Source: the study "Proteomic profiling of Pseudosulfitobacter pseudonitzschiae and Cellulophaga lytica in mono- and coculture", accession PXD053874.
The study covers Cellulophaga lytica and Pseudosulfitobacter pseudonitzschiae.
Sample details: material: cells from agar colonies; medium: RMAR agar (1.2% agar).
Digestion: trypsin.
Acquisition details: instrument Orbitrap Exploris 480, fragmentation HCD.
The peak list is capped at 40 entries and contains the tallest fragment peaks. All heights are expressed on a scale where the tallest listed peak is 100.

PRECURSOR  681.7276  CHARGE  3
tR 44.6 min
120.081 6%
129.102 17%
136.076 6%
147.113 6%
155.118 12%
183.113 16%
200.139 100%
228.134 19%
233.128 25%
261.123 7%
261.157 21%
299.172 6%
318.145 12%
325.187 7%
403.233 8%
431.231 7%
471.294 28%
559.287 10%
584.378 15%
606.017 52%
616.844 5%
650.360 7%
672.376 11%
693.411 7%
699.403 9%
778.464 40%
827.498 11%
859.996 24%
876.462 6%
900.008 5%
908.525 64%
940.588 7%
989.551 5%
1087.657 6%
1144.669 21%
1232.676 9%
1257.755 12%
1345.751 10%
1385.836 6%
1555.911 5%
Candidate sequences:
1. NLPYGLQLGFIKDLPINK 99%
Modifications: none
Theoretical neutral mass: 2042.1564 Da
Precursor mass error: +2.2 ppm
Bond coverage: 14 of 17
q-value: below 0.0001
Species: Cellulophaga lytica
Marked peaks: [(200.139, "a(2)"), (908.525, "y(16)^2"), (606.017, "y(16)^3"), (778.464, "y(14)^2"), (471.294, "y(4)"), (233.128, "int. PY-28"), (859.996, "y(15)^2"), (261.157, "y(2)"), (1144.669, "y(10)"), (228.134, "b(2)"), (129.102, "y(1)-18"), (584.378, "y(5)"), (1257.755, "y(11)"), (318.145, "int. PYG"), (827.498, "y(7)"), (672.376, "int. PYGLQL"), (559.287, "int. PYGLQ"), (699.403, "y(6)"), (431.231, "int. LPYG"), (940.588, "y(8)"), (261.123, "int. PY"), (693.411, "y(12)^2"), (325.187, "b(3)"), (147.113, "y(1)"), (136.076, "imm Y"), (1087.657, "y(9)"), (120.081, "imm F"), (299.172, "int. GLQ"), (900.008, "y(16)-17^2"), (1555.911, "y(14)")]